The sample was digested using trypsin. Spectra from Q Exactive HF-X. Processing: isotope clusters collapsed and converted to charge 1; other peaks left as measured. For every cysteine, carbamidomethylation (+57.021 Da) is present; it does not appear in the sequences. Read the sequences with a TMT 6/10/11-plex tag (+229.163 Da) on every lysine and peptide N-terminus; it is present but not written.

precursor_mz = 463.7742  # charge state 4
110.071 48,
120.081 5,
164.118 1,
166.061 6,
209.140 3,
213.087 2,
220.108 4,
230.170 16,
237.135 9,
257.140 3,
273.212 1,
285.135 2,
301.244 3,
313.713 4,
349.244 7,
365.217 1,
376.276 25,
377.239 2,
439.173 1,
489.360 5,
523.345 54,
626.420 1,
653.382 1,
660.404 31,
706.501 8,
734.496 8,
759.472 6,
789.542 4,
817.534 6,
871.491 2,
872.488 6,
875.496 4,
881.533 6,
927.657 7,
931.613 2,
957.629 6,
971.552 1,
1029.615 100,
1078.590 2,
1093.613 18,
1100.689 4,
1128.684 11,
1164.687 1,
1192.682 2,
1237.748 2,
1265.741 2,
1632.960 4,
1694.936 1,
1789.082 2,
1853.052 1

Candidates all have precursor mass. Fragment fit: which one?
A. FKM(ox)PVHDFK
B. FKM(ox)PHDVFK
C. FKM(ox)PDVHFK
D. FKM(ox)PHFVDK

C

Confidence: 99%
Assignments:
110.071 immonium H
120.081 immonium F
209.140 int VH-CO
213.087 int PD
230.170 tag ion
237.135 int VH
257.140 int HF-CO
285.135 int HF
349.244 a1
376.276 y1
377.239 b1
523.345 y2
660.404 y3
706.501 a2
734.496 b2
759.472 y4
817.534 b3-CH4SO
881.533 b3
971.552 y6
1029.615 b5-CH4SO
1093.613 b5
1128.684 b6-CH4SO
1164.687 a6
1192.682 b6
1265.741 b7-CH4SO